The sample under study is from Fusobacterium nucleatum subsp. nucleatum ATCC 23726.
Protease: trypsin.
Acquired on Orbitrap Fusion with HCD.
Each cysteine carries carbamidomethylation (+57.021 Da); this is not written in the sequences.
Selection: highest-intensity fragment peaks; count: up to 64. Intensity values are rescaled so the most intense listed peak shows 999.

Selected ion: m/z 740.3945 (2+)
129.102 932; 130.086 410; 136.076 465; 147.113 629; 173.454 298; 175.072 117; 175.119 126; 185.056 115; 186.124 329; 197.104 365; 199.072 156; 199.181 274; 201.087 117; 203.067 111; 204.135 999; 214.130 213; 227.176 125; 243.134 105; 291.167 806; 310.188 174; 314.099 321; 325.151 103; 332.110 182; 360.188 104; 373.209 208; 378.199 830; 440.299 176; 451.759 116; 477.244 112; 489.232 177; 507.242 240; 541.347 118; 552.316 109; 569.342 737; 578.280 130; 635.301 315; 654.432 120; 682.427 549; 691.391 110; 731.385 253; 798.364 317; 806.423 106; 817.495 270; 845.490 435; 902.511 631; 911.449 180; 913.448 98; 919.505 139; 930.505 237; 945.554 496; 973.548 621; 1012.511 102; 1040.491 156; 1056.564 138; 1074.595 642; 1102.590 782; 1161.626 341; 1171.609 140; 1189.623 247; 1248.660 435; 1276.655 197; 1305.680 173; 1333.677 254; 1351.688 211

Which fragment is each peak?
y_1 +K = 147.113; y_2 +G = 204.135; y_3 +S = 291.167; y_4 +S = 378.199; y_5 +E = 507.242; y_6 +A = 578.280; y_7 +G = 635.301; y_8 +Y = 798.364; y_9 +I = 911.449; y_10 +E = 1040.491; b_2 +GR = 214.130; b_4 +II = 440.299; b_5 +E = 569.342; b_6 +I = 682.427; b_7 +Y = 845.490; b_8 +G = 902.511; b_8^2+ = 451.759; b_9 +A = 973.548; b_10 +E = 1102.590; b_11 +S = 1189.623; b_12 +S = 1276.655; b_13 +G = 1333.677; y_1-H2O = 129.102; y_1-NH3 = 130.086; y_2-H2O = 186.124; y_4-H2O = 360.188; y_5-H2O = 489.232; y_12-H2O = 1248.660; b_2-NH3 = 197.104; b_3-NH3 = 310.188; b_5-NH3 = 552.316; b_11-H2O = 1171.609; a_5 = 541.347; a_6 = 654.432; a_7 = 817.495; a_9 = 945.554; a_10 = 1074.595; a_11 = 1161.626; a_13 = 1305.680; p-H2O^2+ = 731.385; internal-SS = 175.072; internal-II-CO = 199.181; internal-AE = 201.087; internal-II = 227.176; internal-IE = 243.134; imm. Y = 136.076

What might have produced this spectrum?
GRIIEIYGAESSGK
P(correct): 0.99
Runners-up: none

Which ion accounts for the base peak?
The signal at m/z 204.135 corresponds to y_2, namely the last 2 residues (GK), charge 1+.

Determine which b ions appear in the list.
b2, b4, b5, b6, b7, b8, b9, b10, b11, b12 and b13.